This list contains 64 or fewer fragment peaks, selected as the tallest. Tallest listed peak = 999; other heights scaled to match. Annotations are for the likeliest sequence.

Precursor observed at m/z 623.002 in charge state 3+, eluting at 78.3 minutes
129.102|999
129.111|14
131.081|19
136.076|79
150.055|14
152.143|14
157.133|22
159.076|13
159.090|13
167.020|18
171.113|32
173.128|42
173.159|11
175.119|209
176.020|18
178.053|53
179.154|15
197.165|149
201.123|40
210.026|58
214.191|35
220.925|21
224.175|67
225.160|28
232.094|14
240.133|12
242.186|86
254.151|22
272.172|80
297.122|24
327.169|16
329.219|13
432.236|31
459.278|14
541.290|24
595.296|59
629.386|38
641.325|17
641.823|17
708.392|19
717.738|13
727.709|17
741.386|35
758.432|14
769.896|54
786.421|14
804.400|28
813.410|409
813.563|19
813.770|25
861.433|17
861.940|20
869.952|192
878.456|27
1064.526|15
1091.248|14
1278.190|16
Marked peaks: 159.090 imm(W) | 175.119 y1 | 214.191 a2 | 224.175 b2-H2O | 225.160 b2-NH3 | 232.094 int. SGS | 242.186 b2 | 329.219 b3 | 459.278 y3 | 541.290 y8++ | 629.386 y5 | 641.325 y10++ | 641.823 y10++ 13C | 741.386 y12++ | 758.432 y6 | 769.896 y13++ | 804.400 y14-H2O++ | 813.410 y14++ | 861.433 y15-NH3++ | 861.940 y15-NH3++ 13C | 869.952 y15++ | 878.456 y7-NH3 | 1064.526 y8-NH3
Leading candidate: KLSGSLAEWHEAVQRR
How sure: 99%
Elemental formula: C81H131N27O24
Calculated mass: 1865.9860 Da
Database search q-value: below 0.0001
Taxon: Leishmania tarentolae
Stretches of unproven order: S5-L6, A7-E8, W9-H10, A12-V13, Q14-R15

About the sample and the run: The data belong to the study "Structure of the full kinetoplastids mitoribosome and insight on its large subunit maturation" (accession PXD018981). Organisms in this study: Leishmania tarentolae and Trypanosoma cruzi cruzi. Digestion: trypsin. Mass spectrometer: Q Exactive. Fragmentation method: HCD.